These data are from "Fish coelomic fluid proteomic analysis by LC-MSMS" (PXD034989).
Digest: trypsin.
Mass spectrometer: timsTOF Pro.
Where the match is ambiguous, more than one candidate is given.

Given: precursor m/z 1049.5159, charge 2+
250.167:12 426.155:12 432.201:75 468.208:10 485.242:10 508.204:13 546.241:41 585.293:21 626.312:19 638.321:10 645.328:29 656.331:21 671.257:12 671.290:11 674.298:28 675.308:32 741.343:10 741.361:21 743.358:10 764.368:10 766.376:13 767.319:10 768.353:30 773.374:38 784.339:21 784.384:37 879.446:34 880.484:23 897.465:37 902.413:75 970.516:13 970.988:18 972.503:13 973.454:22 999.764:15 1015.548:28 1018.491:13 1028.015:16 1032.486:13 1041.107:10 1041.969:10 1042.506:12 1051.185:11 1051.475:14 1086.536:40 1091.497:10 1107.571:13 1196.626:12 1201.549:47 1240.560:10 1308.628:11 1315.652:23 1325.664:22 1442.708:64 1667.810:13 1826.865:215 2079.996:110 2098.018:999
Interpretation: GTLPSEAQIDLAEVQNPC[+57.0215]R (0.99)
Formula: C87H144N26O32S | Theoretical neutral mass: 2097.0161 Da | Error: +0.6 ppm | Share of listed intensity explained: 75% | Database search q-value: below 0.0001 | Measured neutral mass: 2097.017 Da | Order not shown by the fragments: G1-L3, P4-E6, P17-R19
Assignments:
y3 +PC[+57.0215]R: 432.201
y4 +N: 546.241
y5 +Q: 674.298
y6 +V: 773.374
y7 +E: 902.413
y8 +A: 973.454
y9 +L: 1086.536
y10 +D: 1201.549
y12 +QI: 1442.708
y16: 1826.865
b6: 585.293
b7 +A: 656.331
b8 +Q: 784.384
b9 +I: 897.465
b12 +DLA: 1196.626
b13 +E: 1325.664
b7-H2O: 638.321
b8-H2O: 766.376
b9-H2O: 879.446
b11-H2O: 1107.571
b13-NH3: 1308.628
precursor: 2098.018
int(PSEAQI): 626.312